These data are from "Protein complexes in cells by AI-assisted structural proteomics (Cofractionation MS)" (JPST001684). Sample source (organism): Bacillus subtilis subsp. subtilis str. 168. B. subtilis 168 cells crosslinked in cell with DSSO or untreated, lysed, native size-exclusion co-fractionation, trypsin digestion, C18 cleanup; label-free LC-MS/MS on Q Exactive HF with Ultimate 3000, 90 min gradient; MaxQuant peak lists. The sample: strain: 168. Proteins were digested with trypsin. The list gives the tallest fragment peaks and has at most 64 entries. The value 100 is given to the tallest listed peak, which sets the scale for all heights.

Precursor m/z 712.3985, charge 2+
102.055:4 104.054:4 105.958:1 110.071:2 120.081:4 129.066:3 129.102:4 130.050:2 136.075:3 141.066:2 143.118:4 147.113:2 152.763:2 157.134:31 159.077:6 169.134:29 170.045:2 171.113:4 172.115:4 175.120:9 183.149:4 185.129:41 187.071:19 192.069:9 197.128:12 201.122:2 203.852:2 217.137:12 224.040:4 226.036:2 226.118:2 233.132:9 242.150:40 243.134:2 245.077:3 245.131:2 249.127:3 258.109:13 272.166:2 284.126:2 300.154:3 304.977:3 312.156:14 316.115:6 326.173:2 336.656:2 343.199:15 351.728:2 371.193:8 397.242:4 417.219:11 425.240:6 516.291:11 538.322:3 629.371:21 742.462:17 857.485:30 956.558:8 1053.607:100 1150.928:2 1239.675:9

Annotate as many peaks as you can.
y1 +R 175.12
y3 +NQ 417.22
y4 +V 516.29
y5 +L 629.37
y6 +I 742.46
y7 +D 857.49
y8 +V 956.56
y9 +P 1053.61
y11 +GE 1239.68
b2 +LA 185.13
b3 +G 242.15
b4 +E 371.19
a2 157.13
a4 343.20
internal-AG 129.07
internal-GE-CO 159.08
internal-PV-CO 169.13
internal-GE 187.07
internal-PV 197.13
internal-AGE 258.11
internal-GEP 284.13
internal-PVD 312.16
internal-EPV 326.17
internal-PVDI 425.24
internal-PVDIL 538.32
imm. E 102.06

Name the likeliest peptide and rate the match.
LAGEPVDILVNQR (99%)